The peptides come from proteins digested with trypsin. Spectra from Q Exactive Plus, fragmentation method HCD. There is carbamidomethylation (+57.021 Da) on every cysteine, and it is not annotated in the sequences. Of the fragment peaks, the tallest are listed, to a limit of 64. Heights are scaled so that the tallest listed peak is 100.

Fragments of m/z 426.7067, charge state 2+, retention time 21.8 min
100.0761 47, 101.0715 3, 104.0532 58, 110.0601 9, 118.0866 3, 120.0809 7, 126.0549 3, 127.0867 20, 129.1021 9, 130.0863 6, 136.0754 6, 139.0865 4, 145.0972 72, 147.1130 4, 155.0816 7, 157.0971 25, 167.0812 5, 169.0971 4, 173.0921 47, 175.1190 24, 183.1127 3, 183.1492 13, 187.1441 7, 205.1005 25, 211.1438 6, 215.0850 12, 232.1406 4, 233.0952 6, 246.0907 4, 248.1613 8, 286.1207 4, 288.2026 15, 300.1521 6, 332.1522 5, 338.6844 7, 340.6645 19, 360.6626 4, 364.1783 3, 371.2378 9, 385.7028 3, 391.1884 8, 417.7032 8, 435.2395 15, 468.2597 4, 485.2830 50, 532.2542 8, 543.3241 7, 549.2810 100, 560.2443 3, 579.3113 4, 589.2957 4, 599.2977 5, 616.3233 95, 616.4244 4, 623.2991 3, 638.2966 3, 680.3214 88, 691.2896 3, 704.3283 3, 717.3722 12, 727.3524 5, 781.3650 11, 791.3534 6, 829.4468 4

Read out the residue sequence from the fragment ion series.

Precursor (2+) at m/z 426.7067: neutral mass 851.399 Da.

y ions read from the C-terminal end; the starting point is water plus a proton (19.018):
y1 175.1190: +156.1012 = R
y2 288.2026: +113.0836 = L/I
y3 435.2395: +147.0369 = M(+15.99)
y4 549.2810: +114.0415 = N
y5 680.3214: +131.0404 = M
y6 781.3650: +101.0436 = T
Intact peptide (MH+) less the final y ion: 71.04 = A

The peptide in the match is ATMNM[Oxidation]LR, at 851.399 Da by calculation. These steps cannot tell L from I.

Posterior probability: 0.99
Ions assigned:
| m/z | ion |
|---|---|
| 104.05 | immonium M |
| 145.10 | a2 |
| 155.08 | b2-H2O |
| 173.09 | b2 |
| 175.12 | y1 |
| 205.10 | internal TM-CO |
| 215.09 | internal TM-H2O |
| 233.10 | internal TM |
| 246.09 | internal MN |
| 286.12 | b3-H2O |
| 288.20 | y2 |
| 332.15 | y5-NH3 2+ |
| 340.66 | y5 2+ |
| 371.24 | y3-CH4SO |
| 391.19 | y6 2+ |
| 417.70 | precursor-H2O 2+ |
| 435.24 | y3 |
| 485.28 | y4-CH4SO |
| 532.25 | y4-NH3 |
| 549.28 | y4 |
| 616.32 | y5-CH4SO |
| 680.32 | y5 |
| 717.37 | y6-CH4SO |
| 781.37 | y6 |